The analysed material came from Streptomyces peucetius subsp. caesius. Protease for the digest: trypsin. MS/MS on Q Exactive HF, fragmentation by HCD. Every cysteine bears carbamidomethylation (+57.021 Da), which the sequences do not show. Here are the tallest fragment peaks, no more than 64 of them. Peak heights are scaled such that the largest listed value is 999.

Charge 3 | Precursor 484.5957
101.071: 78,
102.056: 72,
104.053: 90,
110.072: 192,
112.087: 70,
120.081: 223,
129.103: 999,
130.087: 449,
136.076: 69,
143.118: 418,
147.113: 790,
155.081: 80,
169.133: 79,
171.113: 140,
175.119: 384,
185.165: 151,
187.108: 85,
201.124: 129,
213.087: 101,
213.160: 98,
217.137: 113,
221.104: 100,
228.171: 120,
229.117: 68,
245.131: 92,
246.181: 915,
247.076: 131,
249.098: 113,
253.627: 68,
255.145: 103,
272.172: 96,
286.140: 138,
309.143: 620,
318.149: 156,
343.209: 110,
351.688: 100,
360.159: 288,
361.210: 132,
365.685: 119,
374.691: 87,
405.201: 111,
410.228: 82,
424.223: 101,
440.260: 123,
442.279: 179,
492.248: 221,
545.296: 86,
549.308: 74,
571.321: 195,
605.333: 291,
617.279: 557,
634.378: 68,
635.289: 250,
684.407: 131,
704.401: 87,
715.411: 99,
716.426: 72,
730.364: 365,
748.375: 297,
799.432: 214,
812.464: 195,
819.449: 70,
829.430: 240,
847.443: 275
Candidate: EHRPDLVIMDVK
Certainty: 99%
Runners-up: none close
Modified residues: none
Molecular formula: C63H106N18O19S
Residues the ladder does not order: E1-D5
Peak labels:
y1: 147.113
y2: 246.181
y3: 361.210
y4: 492.248
y5: 605.333
y6: 704.401
b5: 635.289
b5++: 318.149
b6: 748.375
b6++: 374.691
b7: 847.443
b7++: 424.223
y1-H2O: 129.103
y1-NH3: 130.087
y2-H2O: 228.171
b2-H2O: 249.098
b3-H2O: 405.201
b5-H2O: 617.279
b5-H2O++: 309.143
b6-H2O: 730.364
b6-H2O++: 365.685
b7-H2O: 829.430
a1: 102.056
a7: 819.449
internal LV-CO: 185.165
internal DL-CO: 201.124
internal PD: 213.087
internal LV: 213.160
internal IM-CO: 217.137
internal DL: 229.117
internal IM: 245.131
internal MD: 247.076
internal IMD: 360.159
immonium M: 104.053
immonium H: 110.072
immonium R-NH3: 112.087